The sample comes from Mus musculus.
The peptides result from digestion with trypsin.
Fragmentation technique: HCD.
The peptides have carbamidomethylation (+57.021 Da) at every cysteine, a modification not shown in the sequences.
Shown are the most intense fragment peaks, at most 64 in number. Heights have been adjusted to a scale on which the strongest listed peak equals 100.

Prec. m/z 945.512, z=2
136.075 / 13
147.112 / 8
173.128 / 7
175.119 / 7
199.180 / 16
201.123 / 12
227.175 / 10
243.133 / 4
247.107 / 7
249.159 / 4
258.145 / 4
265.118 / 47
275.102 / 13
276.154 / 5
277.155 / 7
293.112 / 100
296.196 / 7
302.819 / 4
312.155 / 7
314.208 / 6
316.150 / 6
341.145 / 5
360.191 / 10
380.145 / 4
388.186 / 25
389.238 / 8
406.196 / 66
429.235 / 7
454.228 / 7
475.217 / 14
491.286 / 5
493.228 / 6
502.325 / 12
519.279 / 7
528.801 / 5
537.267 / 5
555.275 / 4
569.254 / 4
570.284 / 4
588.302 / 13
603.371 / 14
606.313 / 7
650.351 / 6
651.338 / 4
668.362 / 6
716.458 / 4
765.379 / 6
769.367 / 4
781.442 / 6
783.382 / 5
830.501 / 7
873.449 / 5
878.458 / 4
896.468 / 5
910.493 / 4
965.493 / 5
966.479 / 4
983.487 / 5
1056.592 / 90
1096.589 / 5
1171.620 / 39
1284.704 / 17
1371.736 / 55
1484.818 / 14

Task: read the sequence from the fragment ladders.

A precursor at m/z 945.512 with charge 2+ means a neutral mass of 1889.009 Da.

y ions in order from the C-terminus, measured from water plus a proton (19.018):
y1 147.112: +128.094 = K
y2 276.154: +129.042 = E
y3 389.238: +113.084 = L/I
y4 502.325: +113.087 = L/I
y5 603.371: +101.046 = T
y6 716.458: +113.087 = L/I
y7 830.501: +114.043 = N
y9 1056.592: +226.091 = possibly E + P (order not shown)
y10 1171.620: +115.028 = D
y11 1284.704: +113.084 = L/I
y12 1371.736: +87.032 = S
y13 1484.818: +113.082 = L/I
The last y ion falls 405.20 short of MH+, which corresponds to an unassigned stretch

Reading the b ions from the N-terminus, with a proton (1.007) as the start:
b2 293.112: +292.105 = possibly E + Y (order not shown)
b3 406.196: +113.084 = L/I
b4 519.279: +113.083 = L/I
b5 606.313: +87.034 = S

Partial sequence: (292.105 Da)LLSLD(226.091 Da)NLTLLEK. I and L are not distinguished.

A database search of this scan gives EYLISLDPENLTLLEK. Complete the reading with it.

292.105: EY, 292.106 by calculation
226.091: PE, 226.095 by calculation
Whole peptide: calculated 1889.003 Da, measured 1889.009.

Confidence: very high
Fragment ions:
136.075: imm Y
147.112: y1
173.128: int. IS-CO
199.180: int. LI-CO
201.123: int. IS
227.175: int. LI
243.133: int. LE
249.159: int. YL-CO
258.145: y2-H2O
265.118: a2
275.102: b2-H2O
276.154: y2
277.155: int. YL
293.112: b2
296.196: int. LIS-H2O
314.208: int. LIS
316.150: int. SLD
341.145: int. PEN
388.186: b3-H2O
389.238: y3
406.196: b3
429.235: int. ISLD
454.228: int. PENL
491.286: a4
502.325: y4
519.279: b4
528.801: y9 2+
555.275: int. PENLT
588.302: b5-H2O
603.371: y5
606.313: b5
668.362: int. PENLTL
716.458: y6
830.501: y7
1056.592: y9
1171.620: y10
1284.704: y11
1371.736: y12
1484.818: y13